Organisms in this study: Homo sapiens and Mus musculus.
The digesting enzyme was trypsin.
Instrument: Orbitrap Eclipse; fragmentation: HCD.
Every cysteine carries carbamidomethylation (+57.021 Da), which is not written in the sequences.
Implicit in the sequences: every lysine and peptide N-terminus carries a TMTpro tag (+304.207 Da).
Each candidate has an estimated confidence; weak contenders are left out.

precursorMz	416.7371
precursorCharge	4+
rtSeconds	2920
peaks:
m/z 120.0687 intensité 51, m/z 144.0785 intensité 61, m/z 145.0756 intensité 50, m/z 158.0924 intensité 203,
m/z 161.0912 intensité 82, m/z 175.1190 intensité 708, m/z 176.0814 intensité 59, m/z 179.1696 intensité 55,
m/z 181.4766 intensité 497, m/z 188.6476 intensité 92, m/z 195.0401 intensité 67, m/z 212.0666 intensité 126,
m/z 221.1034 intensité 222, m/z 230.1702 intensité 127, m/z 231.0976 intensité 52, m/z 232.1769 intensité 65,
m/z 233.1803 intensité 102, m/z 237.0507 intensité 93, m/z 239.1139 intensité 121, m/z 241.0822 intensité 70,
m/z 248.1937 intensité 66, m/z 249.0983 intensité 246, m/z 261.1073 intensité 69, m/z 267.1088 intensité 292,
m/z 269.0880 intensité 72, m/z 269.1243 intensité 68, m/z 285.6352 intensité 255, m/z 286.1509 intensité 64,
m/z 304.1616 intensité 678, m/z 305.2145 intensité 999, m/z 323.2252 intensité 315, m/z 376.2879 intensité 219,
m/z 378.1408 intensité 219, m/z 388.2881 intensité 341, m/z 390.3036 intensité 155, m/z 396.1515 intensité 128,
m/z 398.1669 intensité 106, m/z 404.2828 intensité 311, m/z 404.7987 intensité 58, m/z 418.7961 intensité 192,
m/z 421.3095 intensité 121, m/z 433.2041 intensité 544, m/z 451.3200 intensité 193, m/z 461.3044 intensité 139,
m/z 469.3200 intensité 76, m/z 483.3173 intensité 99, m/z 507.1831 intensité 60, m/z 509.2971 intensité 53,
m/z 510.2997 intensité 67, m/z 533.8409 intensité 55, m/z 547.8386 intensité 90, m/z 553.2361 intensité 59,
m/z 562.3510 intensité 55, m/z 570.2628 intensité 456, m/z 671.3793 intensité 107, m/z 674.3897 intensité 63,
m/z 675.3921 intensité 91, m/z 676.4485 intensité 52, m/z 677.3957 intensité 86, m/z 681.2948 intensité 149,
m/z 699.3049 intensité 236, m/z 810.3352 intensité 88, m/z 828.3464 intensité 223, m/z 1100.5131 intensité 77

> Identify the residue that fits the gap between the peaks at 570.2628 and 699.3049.
The residue mass of glutamate (E) is 129.0426, which matches the gap of 129.0421.

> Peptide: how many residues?
8 residues long.

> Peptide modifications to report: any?
Negative.

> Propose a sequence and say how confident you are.
* VKEEHEER, 99%

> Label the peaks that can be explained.
305.2145: intact tag | 175.1190: y(1) | 304.1616: y(2) | 433.2041: y(3) | 570.2628: y(4) | 404.2828: b(1) | 267.1088: int(EH) | 285.6352: y(4)++ | 249.0983: int(EH-H2O) | 699.3049: y(5) | 828.3464: y(6) | 376.2879: a(1) | 378.1408: int(EEH-H2O) | 158.0924: y(1)-NH3 | 418.7961: b(2)++ | 681.2948: y(5)-H2O | 396.1515: int(EEH) | 239.1139: int(EH-CO) | 483.3173: b(3)++ | 547.8386: b(4)++ | 810.3352: y(6)-H2O | 286.1509: y(2)-H2O | 553.2361: y(4)-NH3 | 562.3510: int(KE)